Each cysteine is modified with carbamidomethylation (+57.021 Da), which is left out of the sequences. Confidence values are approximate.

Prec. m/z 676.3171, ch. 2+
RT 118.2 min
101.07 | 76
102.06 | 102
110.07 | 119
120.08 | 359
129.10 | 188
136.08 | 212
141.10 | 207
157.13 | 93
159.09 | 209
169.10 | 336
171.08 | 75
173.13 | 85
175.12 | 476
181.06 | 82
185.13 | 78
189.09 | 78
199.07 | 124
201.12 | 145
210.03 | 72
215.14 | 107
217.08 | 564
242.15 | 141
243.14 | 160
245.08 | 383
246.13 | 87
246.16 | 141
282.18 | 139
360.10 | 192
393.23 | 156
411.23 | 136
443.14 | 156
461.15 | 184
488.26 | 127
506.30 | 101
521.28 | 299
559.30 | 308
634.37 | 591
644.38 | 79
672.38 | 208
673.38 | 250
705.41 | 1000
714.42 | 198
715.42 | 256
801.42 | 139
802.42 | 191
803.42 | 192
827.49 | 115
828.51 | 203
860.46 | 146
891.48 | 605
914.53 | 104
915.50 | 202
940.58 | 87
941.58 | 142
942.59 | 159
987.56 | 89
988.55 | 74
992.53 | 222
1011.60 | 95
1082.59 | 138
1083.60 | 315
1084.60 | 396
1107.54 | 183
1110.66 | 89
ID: EEDSWALQFAR
Est. probability: 0.99
Modified residues: none; Formula: C60H86N16O20; Theoretical neutral mass: 1350.6204 Da; Bonds covered: 7 of 10; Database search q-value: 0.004; From protein: Proline iminopeptidase (DPMN_057837, A0A9D4HFD0); Location: 248-258; Termini: one end was not made by the enzyme
Fragment matches: y1 (175.12), y2 (246.16), y3 (393.23), y4 (521.28), y5 (634.37), y6 (705.41), y7 (891.48), b4 (461.15), b4-18 (443.14), a1 (102.06), immonium Q (101.07), immonium F (120.08), immonium W (159.09)

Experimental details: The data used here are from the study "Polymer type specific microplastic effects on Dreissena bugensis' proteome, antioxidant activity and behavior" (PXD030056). Source species: Dreissena rostriformis bugensis. Sample conditions: material: digestive gland. The enzyme used for digestion was trypsin. Acquisition was done on Q Exactive HF-X.